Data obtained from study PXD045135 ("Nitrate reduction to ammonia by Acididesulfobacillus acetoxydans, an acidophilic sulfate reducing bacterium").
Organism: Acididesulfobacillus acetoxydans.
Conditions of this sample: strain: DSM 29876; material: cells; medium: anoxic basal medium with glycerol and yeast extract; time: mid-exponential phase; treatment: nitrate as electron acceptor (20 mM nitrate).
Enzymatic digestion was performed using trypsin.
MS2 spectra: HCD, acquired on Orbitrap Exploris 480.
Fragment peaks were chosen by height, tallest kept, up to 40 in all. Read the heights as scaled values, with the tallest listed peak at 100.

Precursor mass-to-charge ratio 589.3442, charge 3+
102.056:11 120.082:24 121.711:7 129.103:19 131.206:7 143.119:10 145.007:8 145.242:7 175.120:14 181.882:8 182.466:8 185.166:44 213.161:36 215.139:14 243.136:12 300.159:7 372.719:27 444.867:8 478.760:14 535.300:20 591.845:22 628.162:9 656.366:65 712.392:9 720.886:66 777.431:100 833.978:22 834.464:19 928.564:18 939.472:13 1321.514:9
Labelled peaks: {"y1 +R": 175.120, "y6^2+": 372.719, "y8^2+ +PD": 478.760, "y9^2+ +L": 535.300, "y10^2+ +L": 591.845, "y11^2+ +E": 656.366, "y12^2+ +E": 720.886, "y13^2+ +L": 777.431, "y14^2+ +L": 833.978, "b2 +VL": 213.161, "a2": 185.166, "internal LE-28": 215.139, "internal LE": 243.136, "imm(E)": 102.056}
ID: VLLEELLPDGRWLGR
Chance of being right: 99%
Modifications: none; Mass error: +12.5 ppm; Matched intensity: 71%; Cleavages seen: 9 of 14; Source protein: Ribosomal protein uS12 methylthiotransferase RimO (rimO, A0A8S0X6G2); Position in protein: 384-398; Species: Acididesulfobacillus acetoxydans; Observed mass: 1765.011 Da; Order not fixed by the main ion series: P8-D9, G10-G14